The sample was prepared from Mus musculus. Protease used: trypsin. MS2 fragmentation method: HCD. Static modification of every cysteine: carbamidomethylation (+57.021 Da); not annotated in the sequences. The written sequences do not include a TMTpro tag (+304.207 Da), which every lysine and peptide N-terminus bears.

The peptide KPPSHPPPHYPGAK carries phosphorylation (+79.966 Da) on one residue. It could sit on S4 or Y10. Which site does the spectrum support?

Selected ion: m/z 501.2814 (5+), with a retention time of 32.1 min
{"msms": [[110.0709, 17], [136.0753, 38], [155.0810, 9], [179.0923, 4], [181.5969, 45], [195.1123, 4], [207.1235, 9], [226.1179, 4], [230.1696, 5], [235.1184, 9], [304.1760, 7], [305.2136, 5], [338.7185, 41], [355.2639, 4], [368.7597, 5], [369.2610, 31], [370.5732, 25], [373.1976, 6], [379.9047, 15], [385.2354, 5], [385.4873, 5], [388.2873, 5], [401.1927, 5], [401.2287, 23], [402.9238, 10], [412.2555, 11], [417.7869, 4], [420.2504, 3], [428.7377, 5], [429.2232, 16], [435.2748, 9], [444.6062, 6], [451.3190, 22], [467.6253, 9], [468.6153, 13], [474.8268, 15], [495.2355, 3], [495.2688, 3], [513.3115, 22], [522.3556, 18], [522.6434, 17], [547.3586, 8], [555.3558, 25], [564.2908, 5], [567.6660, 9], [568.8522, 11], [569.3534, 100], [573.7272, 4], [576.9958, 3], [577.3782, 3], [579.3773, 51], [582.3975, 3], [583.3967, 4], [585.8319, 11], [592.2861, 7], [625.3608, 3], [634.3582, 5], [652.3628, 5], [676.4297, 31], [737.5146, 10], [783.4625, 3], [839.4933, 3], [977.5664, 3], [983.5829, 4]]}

It is on S4, making the peptide KPPS(ph)HPPPHYPGAK. The assignment to S4 agrees with y5++ at 420.2504, y8++ at 585.8319 and y9++ at 634.3582, while the assignment to Y10 does not.

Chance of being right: 0.99
Fragment assignments: b5-H3PO4++ (569.3534), y3+ (579.3773), y4++ (338.7185), Y immonium (136.0753), b1++ (369.2610), y4+ (676.4297), y1+ (451.3190), y2+ (522.3556), H immonium (110.0709), int. HPPP (429.2232), y8++ (585.8319), b1+ (737.5146), int. PG (155.0810), int. HP (235.1184), int. HP-CO (207.1235), int. PPPHY (592.2861), cleaved tag (305.2136), y9++ (634.3582), b2++ (417.7869), int. PP (195.1123), int. PGA (226.1179), y5++ (420.2504), int. PPHY (495.2355), b9-H3PO4++ (783.4625), y5+ (839.4933)